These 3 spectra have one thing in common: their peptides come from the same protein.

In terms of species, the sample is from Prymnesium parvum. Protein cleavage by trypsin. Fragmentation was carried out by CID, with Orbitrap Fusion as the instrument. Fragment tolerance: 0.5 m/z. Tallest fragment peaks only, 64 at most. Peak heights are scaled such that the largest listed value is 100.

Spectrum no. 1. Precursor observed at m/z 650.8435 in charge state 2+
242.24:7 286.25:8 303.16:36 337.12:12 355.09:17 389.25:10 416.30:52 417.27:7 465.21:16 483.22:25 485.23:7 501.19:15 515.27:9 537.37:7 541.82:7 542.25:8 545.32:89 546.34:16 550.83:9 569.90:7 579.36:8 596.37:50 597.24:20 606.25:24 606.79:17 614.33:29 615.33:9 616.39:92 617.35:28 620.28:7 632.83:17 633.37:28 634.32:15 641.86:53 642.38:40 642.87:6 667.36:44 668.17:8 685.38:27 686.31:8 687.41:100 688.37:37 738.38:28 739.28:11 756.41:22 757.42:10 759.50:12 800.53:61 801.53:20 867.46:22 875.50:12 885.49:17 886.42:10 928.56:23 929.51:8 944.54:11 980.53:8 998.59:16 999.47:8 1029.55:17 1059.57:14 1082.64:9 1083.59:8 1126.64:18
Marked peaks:
ion	m/z
y(2)	303.16
y(3)	416.30
y(4)	545.32
y(5)	616.39
y(6)	687.41
y(7)	800.53
y(8)	928.56
y(9)	1029.55
y(9)(2+)	515.27
y(10)(2+)	550.83
b(5)	501.19
b(6)	614.33
b(7)	685.38
b(8)	756.41
b(9)	885.49
b(10)	998.59
b(11)	1126.64
y(10)-H2O	1082.64
y(10)-H2O(2+)	541.82
b(4)-H2O	355.09
b(5)-H2O	483.22
b(6)-H2O	596.37
b(7)-H2O	667.36
b(8)-H2O	738.38
b(9)-H2O	867.46
b(10)-H2O	980.53
prec-H2O(2+)	641.86
y(3) iso1	417.27
y(4) iso1	546.34
b(6)-H2O iso1	597.24
b(6) iso1	615.33
y(5) iso1	617.35
b(7)-H2O iso1	668.17
b(7) iso1	686.31
y(6) iso1	688.37
b(8)-H2O iso1	739.28
b(8) iso1	757.42
y(7) iso1	801.53
b(9) iso1	886.42
y(8) iso1	929.51
b(10) iso1	999.47
Possible peptides:
1. EAATQLAAELQR - 99%

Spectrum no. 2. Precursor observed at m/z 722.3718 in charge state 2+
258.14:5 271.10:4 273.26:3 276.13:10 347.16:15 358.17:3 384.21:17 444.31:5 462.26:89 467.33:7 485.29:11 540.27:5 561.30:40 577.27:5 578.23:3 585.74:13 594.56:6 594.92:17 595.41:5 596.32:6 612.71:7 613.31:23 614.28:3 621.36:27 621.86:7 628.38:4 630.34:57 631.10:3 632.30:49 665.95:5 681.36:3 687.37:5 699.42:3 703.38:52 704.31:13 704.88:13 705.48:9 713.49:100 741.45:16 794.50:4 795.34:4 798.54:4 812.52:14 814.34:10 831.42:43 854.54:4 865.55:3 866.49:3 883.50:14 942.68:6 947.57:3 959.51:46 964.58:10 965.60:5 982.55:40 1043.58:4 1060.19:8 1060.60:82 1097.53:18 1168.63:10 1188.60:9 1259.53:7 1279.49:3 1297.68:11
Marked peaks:
ion	m/z
y(2)	276.13
y(3)	347.16
y(4)	462.26
y(5)	561.30
y(6)	632.30
y(7)	703.38
y(8)	831.42
y(9)	959.51
y(10)	1060.60
y(11)	1188.60
y(11)(2+)	594.92
y(12)	1259.53
y(12)(2+)	630.34
y(13)(2+)	665.95
b(4)	384.21
b(5)	485.29
b(6)	613.31
b(7)	741.45
b(8)	812.52
b(9)	883.50
b(10)	982.55
b(11)	1097.53
b(12)	1168.63
b(13)	1297.68
y(2)-H2O	258.14
y(4)-H2O	444.31
y(8)-NH3	814.34
y(10)-NH3	1043.58
y(12)-H2O(2+)	621.36
b(5)-H2O	467.33
b(6)-NH3	596.32
b(8)-H2O	794.50
b(8)-NH3	795.34
b(9)-H2O	865.55
b(10)-H2O	964.58
prec-H2O(2+)	713.49
y(7) iso1	704.31
Possible peptides:
1. LAAQTQQAAVDAEK - 99%

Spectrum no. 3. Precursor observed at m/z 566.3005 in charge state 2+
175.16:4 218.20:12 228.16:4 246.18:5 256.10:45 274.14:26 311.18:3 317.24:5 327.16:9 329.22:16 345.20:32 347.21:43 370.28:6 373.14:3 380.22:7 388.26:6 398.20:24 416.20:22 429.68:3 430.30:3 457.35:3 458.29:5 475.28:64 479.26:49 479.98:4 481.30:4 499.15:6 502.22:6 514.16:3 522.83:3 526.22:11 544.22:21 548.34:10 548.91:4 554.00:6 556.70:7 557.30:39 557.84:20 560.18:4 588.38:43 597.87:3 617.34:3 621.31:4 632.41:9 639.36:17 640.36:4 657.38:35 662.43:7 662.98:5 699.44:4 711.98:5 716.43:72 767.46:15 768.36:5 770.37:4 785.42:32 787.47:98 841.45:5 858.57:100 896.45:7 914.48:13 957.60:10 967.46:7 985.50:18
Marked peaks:
ion	m/z
y(2)	218.20
y(3)	347.21
y(4)	475.28
y(5)	588.38
y(6)	716.43
y(7)	787.47
y(8)	858.57
y(9)	957.60
y(9)(2+)	479.26
y(10)(2+)	522.83
b(2)	175.16
b(3)	274.14
b(4)	345.20
b(5)	416.20
b(6)	544.22
b(7)	657.38
b(8)	785.42
b(9)	914.48
b(10)	985.50
y(3)-H2O	329.22
y(4)-H2O	457.35
y(4)-NH3	458.29
y(6)-NH3	699.44
y(7)-NH3	770.37
y(8)-NH3	841.45
b(3)-H2O	256.10
b(4)-H2O	327.16
b(5)-H2O	398.20
b(6)-H2O	526.22
b(7)-H2O	639.36
b(8)-H2O	767.46
b(9)-H2O	896.45
b(10)-H2O	967.46
a(3)	246.18
a(4)	317.24
a(5)	388.26
prec-H2O(2+)	557.30
Possible peptides:
1. SSVAAQLQEAK - 99%

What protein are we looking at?
Uncharacterized protein (AB1Y20_007492, A0AB34IVK8).

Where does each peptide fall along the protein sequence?
EAATQLAAELQR (508-519), LAAQTQQAAVDAEK (647-660), SSVAAQLQEAK (725-735).

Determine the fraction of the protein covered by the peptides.
Coverage by residue: 37 of 916 (4%).